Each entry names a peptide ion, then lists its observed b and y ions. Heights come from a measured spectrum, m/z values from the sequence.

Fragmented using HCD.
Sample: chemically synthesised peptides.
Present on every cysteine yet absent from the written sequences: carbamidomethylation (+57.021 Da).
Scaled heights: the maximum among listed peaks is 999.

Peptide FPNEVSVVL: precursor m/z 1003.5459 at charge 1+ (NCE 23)
231.170 ... 8 y2+
245.128 ... 19 b2+
359.171 ... 34 b3+
417.271 ... 7 y4+
488.214 ... 196 b4+
516.339 ... 9 y5+
587.282 ... 690 b5+
645.382 ... 10 y6+
674.314 ... 259 b6+
759.425 ... 17 y7+
773.383 ... 931 b7+
856.477 ... 29 y8+
872.451 ... 999 b8+

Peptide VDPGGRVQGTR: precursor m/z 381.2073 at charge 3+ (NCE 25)
175.119 ... 11 y1+
215.103 ... 82 b2+
333.188 ... 6 y3+
358.712 ... 1 y6++
387.222 ... 25 y7++
415.733 ... 280 y8++
461.247 ... 4 y4+
464.260 ... 999 y9++
521.773 ... 52 y10++
560.315 ... 5 y5+

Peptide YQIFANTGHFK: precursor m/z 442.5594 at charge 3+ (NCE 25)
147.113 ... 111 y1+
216.124 ... 11 y3++
244.634 ... 27 y4++
292.129 ... 999 b2+
294.181 ... 206 y2+
295.158 ... 80 y5++
352.180 ... 98 y6++
387.698 ... 123 y7++
405.213 ... 214 b3+
431.240 ... 69 y3+
461.233 ... 604 y8++
488.262 ... 340 y4+
517.775 ... 639 y9++
552.282 ... 81 b4+
581.804 ... 67 y10++
589.309 ... 389 y5+
623.319 ... 45 b5+
703.352 ... 414 y6+
737.362 ... 20 b6+
774.389 ... 892 y7+
921.458 ... 428 y8+

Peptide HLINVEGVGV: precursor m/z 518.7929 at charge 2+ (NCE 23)
118.086 ... 999 y1+
175.108 ... 436 y2+
274.176 ... 36 y3+
331.198 ... 41 y4+
353.698 ... 43 b6++
382.208 ... 118 b7++
431.743 ... 47 b8++
460.253 ... 153 b9++
577.346 ... 83 b5+
706.388 ... 147 b6+
763.410 ... 417 b7+
862.478 ... 463 b8+
919.500 ... 323 b9+

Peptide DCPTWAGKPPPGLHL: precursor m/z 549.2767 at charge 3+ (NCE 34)
132.102 ... 591 y1+
269.161 ... 322 y2+
276.065 ... 370 b2+
317.190 ... 66 y6++
365.716 ... 208 y7++
536.319 ... 217 y5+
586.832 ... 107 y11++
633.372 ... 379 y6+
637.356 ... 111 y12++
685.883 ... 205 y13++
730.425 ... 999 y7+
915.541 ... 127 y9+
986.578 ... 101 y10+

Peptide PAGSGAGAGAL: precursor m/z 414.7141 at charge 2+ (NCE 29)
132.102 ... 999 y1+
169.097 ... 54 b2+
203.139 ... 234 y2+
226.119 ... 94 b3+
260.160 ... 48 y3+
313.151 ... 79 b4+
331.198 ... 10 y4+
370.172 ... 59 b5+
388.219 ... 11 y5+
441.209 ... 122 b6+
498.231 ... 282 b7+
569.268 ... 73 b8+
626.289 ... 370 b9+
697.326 ... 126 b10+

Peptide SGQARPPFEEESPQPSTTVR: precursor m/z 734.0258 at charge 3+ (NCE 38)
145.061 ... 63 b2+
175.119 ... 170 y1+
273.119 ... 73 b3+
274.187 ... 25 y2+
299.159 ... 24 b6++
330.687 ... 25 y6++
344.156 ... 26 b4+
347.685 ... 25 b7++
375.235 ... 31 y3+
443.243 ... 66 y8++
476.283 ... 44 y4+
485.741 ... 33 b9++
500.258 ... 303 b5+
550.262 ... 25 b10++
563.315 ... 113 y5+
614.783 ... 18 b11++
660.367 ... 999 y6+
788.426 ... 77 y7+
841.432 ... 100 b8+
885.479 ... 466 y8+
964.479 ... 25 y17++
970.474 ... 130 b9+
972.511 ... 146 y9+
1099.517 ... 141 b10+
1101.553 ... 29 y10+
1228.559 ... 97 b11+
1315.591 ... 66 b12+

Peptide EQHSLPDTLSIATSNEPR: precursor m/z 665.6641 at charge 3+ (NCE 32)
175.119 ... 140 y1+
272.172 ... 386 y2+
395.167 ... 63 b3+
401.214 ... 50 y3+
404.185 ... 54 b7++
454.709 ... 142 b8++
482.199 ... 58 b4+
511.251 ... 87 b9++
515.257 ... 155 y4+
554.767 ... 100 b10++
595.283 ... 302 b5+
602.289 ... 314 y5+
703.337 ... 768 y6+
774.374 ... 999 y7+
869.442 ... 50 y16++
887.458 ... 197 y8+
908.411 ... 188 b8+
974.490 ... 352 y9+
1021.495 ... 81 b9+
1087.574 ... 42 y10+
1108.527 ... 116 b10+
1188.622 ... 59 y11+

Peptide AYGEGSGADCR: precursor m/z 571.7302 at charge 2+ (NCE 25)
175.119 ... 15 y1+
235.108 ... 434 b2+
292.129 ... 190 b3+
333.137 ... 6 y6++
335.150 ... 165 y2+
361.648 ... 33 y7++
421.172 ... 156 b4+
426.169 ... 30 y8++
450.177 ... 81 y3+
454.680 ... 215 y9++
478.193 ... 23 b5+
521.214 ... 65 y4+
536.212 ... 213 y10++
565.225 ... 33 b6+
578.235 ... 291 y5+
622.247 ... 14 b7+
665.267 ... 187 y6+
693.284 ... 13 b8+
722.289 ... 742 y7+
808.311 ... 22 b9+
851.331 ... 143 y8+
908.353 ... 999 y9+
968.341 ... 2 b10+
1071.416 ... 9 y10+

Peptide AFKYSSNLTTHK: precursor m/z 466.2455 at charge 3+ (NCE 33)
147.113 ... 164 y1+
193.113 ... 17 y3++
219.113 ... 151 b2+
243.637 ... 39 y4++
284.172 ... 501 y2+
299.155 ... 16 b5++
300.179 ... 68 y5++
347.208 ... 47 b3+
357.201 ... 30 y6++
385.219 ... 397 y3+
399.693 ... 17 b7++
400.717 ... 19 y7++
444.233 ... 66 y8++
456.235 ... 12 b8++
486.267 ... 999 y4+
510.271 ... 151 b4+
525.764 ... 110 y9++
589.812 ... 264 y10++
597.303 ... 85 b5+
599.351 ... 340 y5+
663.346 ... 77 y11++
684.335 ... 95 b6+
713.394 ... 105 y6+
798.378 ... 209 b7+
800.426 ... 114 y7+
887.458 ... 237 y8+
911.462 ... 20 b8+
1050.521 ... 229 y9+

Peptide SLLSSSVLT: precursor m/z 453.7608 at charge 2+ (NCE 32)
120.066 ... 999 y1+
201.123 ... 627 b2+
233.150 ... 175 y2+
314.207 ... 288 b3+
401.239 ... 193 b4+
575.304 ... 131 b6+

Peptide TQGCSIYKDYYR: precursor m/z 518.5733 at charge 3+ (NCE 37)
175.119 ... 270 y1+
230.114 ... 161 b2+
287.135 ... 14 b3+
338.182 ... 109 y2+
372.687 ... 76 y5++
454.219 ... 147 y6++
501.246 ... 718 y3+
510.761 ... 50 y7++
554.277 ... 131 y8++
616.273 ... 743 y4+
634.292 ... 70 y9++
662.803 ... 201 y10++
726.832 ... 10 y11++
744.367 ... 636 y5+
907.431 ... 999 y6+
1020.515 ... 181 y7+
1107.547 ... 307 y8+
1267.578 ... 24 y9+